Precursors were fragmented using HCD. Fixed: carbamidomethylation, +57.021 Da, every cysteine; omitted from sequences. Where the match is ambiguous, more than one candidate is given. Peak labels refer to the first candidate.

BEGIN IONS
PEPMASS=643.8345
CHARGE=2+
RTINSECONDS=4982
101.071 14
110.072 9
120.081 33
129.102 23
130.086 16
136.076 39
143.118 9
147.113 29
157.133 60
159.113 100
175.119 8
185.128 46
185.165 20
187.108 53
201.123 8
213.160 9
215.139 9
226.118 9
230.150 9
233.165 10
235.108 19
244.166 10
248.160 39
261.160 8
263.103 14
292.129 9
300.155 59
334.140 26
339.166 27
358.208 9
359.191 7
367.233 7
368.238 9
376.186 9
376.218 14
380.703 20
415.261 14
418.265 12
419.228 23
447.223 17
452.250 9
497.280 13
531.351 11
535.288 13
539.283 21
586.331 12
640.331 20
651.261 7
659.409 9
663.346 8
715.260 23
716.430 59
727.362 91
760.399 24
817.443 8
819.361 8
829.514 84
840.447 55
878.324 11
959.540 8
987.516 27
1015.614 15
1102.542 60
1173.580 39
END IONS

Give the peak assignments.
101.071: Imm-Q | 120.081: Imm-F | 129.102: y1-H2O+ | 130.086: y1-NH3+ | 136.076: Imm-Y | 147.113: y1+ | 157.133: a2+ | 185.128: b2+ | 201.123: internal LS | 230.150: y2-H2O+ | 233.165: internal FL-CO | 235.108: internal DF-CO | 248.160: y2+ | 261.160: internal FL | 263.103: internal DF | 292.129: internal YQ | 300.155: b3+ | 334.140: internal ADF | 358.208: y3-H2O+ | 359.191: y3-NH3+ | 376.186: internal DFL | 376.218: y3+ | 419.228: a4+ | 447.223: b4+ | 539.283: y4+ | 640.331: y5+ | 727.362: y6+ | 840.447: y7+ | 987.516: y8+ | 1102.542: y9+ | 1173.580: y10+

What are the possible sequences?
{"IADFLSTYQTK": "99%"}

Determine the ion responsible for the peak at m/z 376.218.
The signal at m/z 376.218 corresponds to y3+, namely the last 3 residues (QTK), charge 1+.

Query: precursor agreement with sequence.
The error is -0.8 ppm relative to the theoretical m/z of 643.8350.

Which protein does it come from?
Fibrinogen gamma chain (FGG, P02679), residues 51 to 61.

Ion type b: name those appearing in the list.
b2, b3 and b4.